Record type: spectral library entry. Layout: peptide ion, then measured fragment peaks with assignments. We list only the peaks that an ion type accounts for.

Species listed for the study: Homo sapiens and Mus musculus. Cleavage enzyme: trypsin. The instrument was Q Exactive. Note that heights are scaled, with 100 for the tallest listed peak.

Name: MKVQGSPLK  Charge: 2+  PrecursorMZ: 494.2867
70.066 = 46 (imm P)
72.081 = 10 (imm V)
84.044 = 4 (imm Q-17)
84.081 = 33 (imm K-17)
86.097 = 13 (imm L/I)
101.071 = 4 (imm Q)
104.053 = 20 (imm M)
129.102 = 100 (y1-18)
130.086 = 12 (y1-17)
147.112 = 19 (y1)
260.142 = 11 (b2)
357.248 = 12 (y3)
359.210 = 7 (b3)
428.763 = 13 (y8^2+)
501.304 = 8 (y5)
612.336 = 5 (y6-17)
629.360 = 8 (y6)
728.430 = 28 (y7)
856.517 = 5 (y8)
Confidence: confident

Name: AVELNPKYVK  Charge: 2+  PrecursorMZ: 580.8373
84.081 = 25 (imm K-17)
86.097 = 13 (imm L/I)
102.055 = 7 (imm E)
129.102 = 24 (y1-18)
130.086 = 13 (y1-17)
136.076 = 4 (imm Y)
143.118 = 100 (a2)
147.112 = 22 (y1)
171.112 = 66 (b2)
215.138 = 7 (EL-28 internal)
226.154 = 23 (PK internal)
229.118 = 5 (VE internal)
243.133 = 4 (EL internal)
246.180 = 7 (y2)
300.154 = 27 (b3)
389.218 = 5 (PKY internal)
409.243 = 9 (y3)
486.778 = 12 (y8-18^2+)
488.286 = 9 (PKYV internal)
495.784 = 12 (y8^2+)
503.259 = 5 (NPKY internal)
634.391 = 37 (y5)
731.412 = 4 (y6-17)
748.434 = 20 (y6)
861.518 = 19 (y7)
915.495 = 6 (b8)
972.546 = 5 (y8-18)
990.559 = 36 (y8)
Confidence: confident